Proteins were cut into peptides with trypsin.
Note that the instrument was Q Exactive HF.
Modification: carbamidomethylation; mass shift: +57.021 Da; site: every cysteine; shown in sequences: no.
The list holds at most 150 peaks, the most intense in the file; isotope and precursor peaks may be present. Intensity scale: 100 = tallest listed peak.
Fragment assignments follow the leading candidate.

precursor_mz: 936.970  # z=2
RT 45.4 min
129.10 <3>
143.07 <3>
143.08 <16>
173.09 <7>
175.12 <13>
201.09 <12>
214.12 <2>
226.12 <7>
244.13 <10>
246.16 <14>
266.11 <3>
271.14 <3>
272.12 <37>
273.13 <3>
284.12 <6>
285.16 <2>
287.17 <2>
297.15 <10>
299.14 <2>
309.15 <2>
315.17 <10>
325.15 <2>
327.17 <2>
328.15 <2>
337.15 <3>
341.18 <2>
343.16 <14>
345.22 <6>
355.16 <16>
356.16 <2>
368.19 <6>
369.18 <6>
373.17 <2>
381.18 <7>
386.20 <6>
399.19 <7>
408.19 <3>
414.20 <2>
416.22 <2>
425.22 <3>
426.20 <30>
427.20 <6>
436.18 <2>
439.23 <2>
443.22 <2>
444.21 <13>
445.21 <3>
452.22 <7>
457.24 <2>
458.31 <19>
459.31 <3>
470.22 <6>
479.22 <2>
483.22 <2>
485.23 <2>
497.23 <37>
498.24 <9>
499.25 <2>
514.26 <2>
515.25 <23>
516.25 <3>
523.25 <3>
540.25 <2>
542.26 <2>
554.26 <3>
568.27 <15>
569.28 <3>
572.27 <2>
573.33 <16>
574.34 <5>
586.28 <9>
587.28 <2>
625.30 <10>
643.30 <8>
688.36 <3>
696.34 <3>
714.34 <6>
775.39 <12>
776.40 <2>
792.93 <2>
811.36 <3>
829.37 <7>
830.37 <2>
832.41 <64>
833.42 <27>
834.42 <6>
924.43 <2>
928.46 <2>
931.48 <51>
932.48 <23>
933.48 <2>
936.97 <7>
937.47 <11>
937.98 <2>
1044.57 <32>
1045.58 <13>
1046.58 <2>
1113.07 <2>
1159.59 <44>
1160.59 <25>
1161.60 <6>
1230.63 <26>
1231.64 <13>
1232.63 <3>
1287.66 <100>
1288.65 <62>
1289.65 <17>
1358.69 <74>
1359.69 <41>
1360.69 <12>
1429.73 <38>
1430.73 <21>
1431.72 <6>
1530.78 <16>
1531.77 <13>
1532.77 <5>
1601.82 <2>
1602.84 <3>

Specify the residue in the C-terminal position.
R = arginine.

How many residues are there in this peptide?
20 residues long.

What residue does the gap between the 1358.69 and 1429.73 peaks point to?
Subtraction gives 71.04, which matches the residue mass of alanine (A) (71.04).

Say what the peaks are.
175.12 y1, 246.16 y2, 345.22 y3, 458.31 y4, 573.33 y5, 688.36 y6, 775.39 y7, 832.41 y8, 931.48 y9, 1044.57 y10, 1159.59 y11, 1230.63 y12, 1287.66 y13, 1358.69 y14, 1429.73 y15, 1530.78 y16, 1601.82 y17, 143.08 b2, 272.12 b3, 343.16 b4, 444.21 b5, 515.25 b6, 586.28 b7, 643.30 b8, 714.34 b9, 829.37 b10, 325.15 b4-H2O, 426.20 b5-H2O, 497.23 b6-H2O, 568.27 b7-H2O, 625.30 b8-H2O, 696.34 b9-H2O, 811.36 b10-H2O, 924.43 b11-H2O, 244.13 a3, 315.17 a4, 416.22 a5, 928.46 parent-NH3²⁺, 936.97 parent²⁺, 173.09 internal AT, 201.09 internal AE, 271.14 internal AAGA, 373.17 internal AEAT, 273.13 b3 13C, 427.20 b5-H2O 13C, 445.21 b5 13C, 459.31 y4 13C, 498.24 b6-H2O 13C, 516.25 b6 13C, 569.28 b7-H2O 13C, 574.34 y5 13C, 776.40 y7 13C, 830.37 b10 13C, 833.42 y8 13C, 834.42 y8 13C2, 932.48 y9 13C, 933.48 y9 13C2, 937.47 parent²⁺ 13C, 937.98 parent²⁺ 13C2, 1045.58 y10 13C, 1046.58 y10 13C2, 1160.59 y11 13C, 1161.60 y11 13C2, 1231.64 y12 13C, 1232.63 y12 13C2, 1288.65 y13 13C, 1289.65 y13 13C2, 1359.69 y14 13C, 1360.69 y14 13C2, 1430.73 y15 13C, 1531.77 y16 13C, 1532.77 y16 13C2

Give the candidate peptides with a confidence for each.
AAEATAAGADIVGSDDLVAR (0.99)